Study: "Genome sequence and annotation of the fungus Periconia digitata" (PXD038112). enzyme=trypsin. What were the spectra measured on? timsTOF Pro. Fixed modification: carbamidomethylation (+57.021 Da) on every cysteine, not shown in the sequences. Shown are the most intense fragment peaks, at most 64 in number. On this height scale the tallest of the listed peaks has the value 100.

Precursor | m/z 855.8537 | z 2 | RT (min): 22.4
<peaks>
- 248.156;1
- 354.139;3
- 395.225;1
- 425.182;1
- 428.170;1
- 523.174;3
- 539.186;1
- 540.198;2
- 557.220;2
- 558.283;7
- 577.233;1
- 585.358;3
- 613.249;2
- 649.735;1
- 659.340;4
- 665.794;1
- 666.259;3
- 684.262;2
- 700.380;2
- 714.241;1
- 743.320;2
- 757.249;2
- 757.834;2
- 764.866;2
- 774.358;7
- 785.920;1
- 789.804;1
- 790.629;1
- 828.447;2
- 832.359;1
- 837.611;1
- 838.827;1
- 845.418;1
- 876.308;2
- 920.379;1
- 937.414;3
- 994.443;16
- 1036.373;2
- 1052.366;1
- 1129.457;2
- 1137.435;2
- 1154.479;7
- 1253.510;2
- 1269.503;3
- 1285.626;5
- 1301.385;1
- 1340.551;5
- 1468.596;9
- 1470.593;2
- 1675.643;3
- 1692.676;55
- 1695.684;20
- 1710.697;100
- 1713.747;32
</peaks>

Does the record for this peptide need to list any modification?
No, none.

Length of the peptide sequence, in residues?
Length: 14 residues.

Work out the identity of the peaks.
248.156 y2 +TK, 395.225 y3 +F, 558.283 y4 +Y, 659.340 y5 +T, 774.358 y6 +D, 937.414 y7 +Y, 994.443 y8 +G, 1154.479 y9 +C, 1269.503 y10 +D, 1340.551 y11 +A, 1468.596 y12 +Q, 557.220 b5, 1052.366 b9, 920.379 y7-NH3, 1137.435 y9-NH3, 354.139 b3-NH3, 425.182 b4-NH3, 540.198 b5-NH3, 757.249 b7-NH3, 1710.697 precursor

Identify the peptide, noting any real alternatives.
QNQADCGYDTYFTK [0.99]

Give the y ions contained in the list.
y2, y3, y4, y5, y6, y7, y8, y9, y10, y11 and y12.

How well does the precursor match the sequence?
The calculated m/z is 855.8569, so the error is -3.7 ppm.

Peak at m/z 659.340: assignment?
m/z 659.340 is due to y5, that is, the last 5 residues (TYFTK), charge 1+.